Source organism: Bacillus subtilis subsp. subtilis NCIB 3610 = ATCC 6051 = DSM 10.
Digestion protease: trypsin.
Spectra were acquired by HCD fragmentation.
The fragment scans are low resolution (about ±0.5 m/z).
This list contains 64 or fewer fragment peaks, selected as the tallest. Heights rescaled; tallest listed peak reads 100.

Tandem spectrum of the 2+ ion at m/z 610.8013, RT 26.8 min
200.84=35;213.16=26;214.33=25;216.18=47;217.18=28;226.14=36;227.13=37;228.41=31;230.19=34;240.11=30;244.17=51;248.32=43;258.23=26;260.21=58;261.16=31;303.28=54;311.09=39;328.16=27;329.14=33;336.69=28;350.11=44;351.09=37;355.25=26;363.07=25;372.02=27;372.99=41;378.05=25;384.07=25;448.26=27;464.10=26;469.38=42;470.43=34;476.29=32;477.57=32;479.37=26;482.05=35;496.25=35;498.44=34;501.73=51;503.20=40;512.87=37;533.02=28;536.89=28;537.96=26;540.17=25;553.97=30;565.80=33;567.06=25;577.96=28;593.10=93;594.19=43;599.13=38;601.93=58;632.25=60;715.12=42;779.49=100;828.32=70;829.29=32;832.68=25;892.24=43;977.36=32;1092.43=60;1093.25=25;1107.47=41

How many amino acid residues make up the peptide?
Residues: 10.

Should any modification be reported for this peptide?
Yes. To be listed: oxidation on M5.

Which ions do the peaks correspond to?
y2	303.28
b3-H2O	311.09
b3	329.14
y4	503.20
precursor-H2O(2+)	601.93
y5	632.25
y6	779.49
y7	892.24
y9	1107.47

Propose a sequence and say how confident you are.
ISQLM(ox)EAEQR
How sure: very strong

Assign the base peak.
The peak at m/z 779.49 comes from y6, that is, the last 6 residues (MEAEQR), charge 1+.

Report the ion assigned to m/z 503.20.
Ion y4 is the peak at m/z 503.20: the last 4 residues (AEQR), charge 1+.

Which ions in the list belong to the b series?
b3.

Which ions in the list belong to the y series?
y2, y4, y5, y6, y7 and y9.